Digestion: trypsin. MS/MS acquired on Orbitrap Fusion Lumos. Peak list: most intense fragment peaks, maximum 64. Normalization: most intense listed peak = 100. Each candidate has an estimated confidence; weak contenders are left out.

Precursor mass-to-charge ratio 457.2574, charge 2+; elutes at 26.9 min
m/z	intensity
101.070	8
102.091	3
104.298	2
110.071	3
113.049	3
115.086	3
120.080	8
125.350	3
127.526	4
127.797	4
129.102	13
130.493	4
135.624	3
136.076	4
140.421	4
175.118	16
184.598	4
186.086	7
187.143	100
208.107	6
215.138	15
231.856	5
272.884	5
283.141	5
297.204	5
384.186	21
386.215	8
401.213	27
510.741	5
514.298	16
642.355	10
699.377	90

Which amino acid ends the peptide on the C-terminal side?
R, arginine.

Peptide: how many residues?
8 amino acid residues.

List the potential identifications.
TLGQIPER
Posterior probability: 0.99

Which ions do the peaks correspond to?
y_1 175.12
y_3 401.21
y_4 514.30
y_5 642.36
y_6 699.38
b_2 215.14
y_3-NH3 384.19
a_2 187.14
GQ internal 186.09
imm Q 101.07

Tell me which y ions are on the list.
y1, y3, y4, y5 and y6.

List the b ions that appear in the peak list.
b2.

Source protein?
PepSY-associated TM helix domain protein (Fjoh_4040, A5FCM1), residues 113 to 120.

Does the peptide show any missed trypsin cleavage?
There are none.